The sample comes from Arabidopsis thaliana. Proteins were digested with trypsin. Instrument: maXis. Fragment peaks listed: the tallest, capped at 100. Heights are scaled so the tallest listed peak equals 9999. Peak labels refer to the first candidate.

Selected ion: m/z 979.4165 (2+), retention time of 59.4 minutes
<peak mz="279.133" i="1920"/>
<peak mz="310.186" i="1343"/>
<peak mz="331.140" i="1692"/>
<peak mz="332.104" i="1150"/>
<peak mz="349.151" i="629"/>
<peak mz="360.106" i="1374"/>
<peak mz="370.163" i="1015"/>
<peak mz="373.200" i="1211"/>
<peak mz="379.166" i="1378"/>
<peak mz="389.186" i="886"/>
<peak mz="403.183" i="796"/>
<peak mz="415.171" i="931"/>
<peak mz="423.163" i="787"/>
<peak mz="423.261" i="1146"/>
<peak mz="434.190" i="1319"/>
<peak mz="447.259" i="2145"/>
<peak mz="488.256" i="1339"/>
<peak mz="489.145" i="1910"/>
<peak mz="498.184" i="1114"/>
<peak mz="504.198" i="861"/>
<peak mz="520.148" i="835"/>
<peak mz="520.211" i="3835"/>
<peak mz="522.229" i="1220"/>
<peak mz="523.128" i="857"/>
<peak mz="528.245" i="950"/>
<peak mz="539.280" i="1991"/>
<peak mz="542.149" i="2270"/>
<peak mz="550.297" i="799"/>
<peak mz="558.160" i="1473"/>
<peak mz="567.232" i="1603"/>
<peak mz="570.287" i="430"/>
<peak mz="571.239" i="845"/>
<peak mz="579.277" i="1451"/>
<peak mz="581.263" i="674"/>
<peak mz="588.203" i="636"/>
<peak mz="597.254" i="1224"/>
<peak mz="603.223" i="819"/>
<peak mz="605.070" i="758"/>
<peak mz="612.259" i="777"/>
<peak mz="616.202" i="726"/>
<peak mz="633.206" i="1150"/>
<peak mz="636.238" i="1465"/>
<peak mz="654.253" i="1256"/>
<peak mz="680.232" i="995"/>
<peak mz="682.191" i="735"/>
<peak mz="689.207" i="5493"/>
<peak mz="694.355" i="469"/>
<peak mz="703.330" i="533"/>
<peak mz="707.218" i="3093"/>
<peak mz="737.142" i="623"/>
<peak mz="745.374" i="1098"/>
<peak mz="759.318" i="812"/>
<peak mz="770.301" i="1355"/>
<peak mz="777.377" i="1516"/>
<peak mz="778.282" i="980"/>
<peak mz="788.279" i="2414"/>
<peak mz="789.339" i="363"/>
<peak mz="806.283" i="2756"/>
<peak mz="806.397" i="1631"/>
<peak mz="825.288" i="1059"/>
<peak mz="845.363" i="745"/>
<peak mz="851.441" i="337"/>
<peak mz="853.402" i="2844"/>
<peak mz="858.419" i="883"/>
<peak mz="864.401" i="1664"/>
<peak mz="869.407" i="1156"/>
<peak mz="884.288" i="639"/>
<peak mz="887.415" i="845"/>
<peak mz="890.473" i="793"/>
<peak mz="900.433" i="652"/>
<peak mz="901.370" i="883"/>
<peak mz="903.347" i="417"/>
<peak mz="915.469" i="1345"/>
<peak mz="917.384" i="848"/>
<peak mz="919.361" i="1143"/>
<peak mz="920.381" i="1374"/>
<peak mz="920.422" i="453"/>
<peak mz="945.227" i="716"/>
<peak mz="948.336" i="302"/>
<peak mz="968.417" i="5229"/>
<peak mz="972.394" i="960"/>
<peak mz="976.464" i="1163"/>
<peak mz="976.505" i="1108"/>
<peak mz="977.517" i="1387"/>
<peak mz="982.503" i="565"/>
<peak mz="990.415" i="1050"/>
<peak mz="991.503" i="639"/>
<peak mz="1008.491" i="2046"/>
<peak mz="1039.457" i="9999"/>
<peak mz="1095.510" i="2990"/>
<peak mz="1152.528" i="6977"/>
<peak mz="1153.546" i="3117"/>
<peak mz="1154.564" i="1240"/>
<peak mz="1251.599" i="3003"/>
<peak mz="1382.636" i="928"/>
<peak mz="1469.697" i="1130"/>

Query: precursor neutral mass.
From (m/z − 1.00728) × 2 we get 1956.818 Da.

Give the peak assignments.
423.26 -> y3, 853.40 -> y7, 968.42 -> y8, 1039.46 -> y9, 1152.53 -> y10, 1251.60 -> y11, 1382.64 -> y12, 1469.70 -> y13, 360.11 -> b3, 489.15 -> b4, 707.22 -> b6, 806.28 -> b7, 919.36 -> b8, 990.42 -> b9, 558.16 -> b5-H2O, 689.21 -> b6-H2O, 788.28 -> b7-H2O, 901.37 -> b8-H2O, 972.39 -> b9-H2O, 332.10 -> a3

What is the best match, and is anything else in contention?
1. DEDESMVLADDAEDLYK, probability 99%

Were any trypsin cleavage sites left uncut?
No site was missed.

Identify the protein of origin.
SART-1 family protein DOT2 (DOT2, Q9LFE0), residues 478 to 494; the same sequence is also encoded elsewhere (other genes: 1).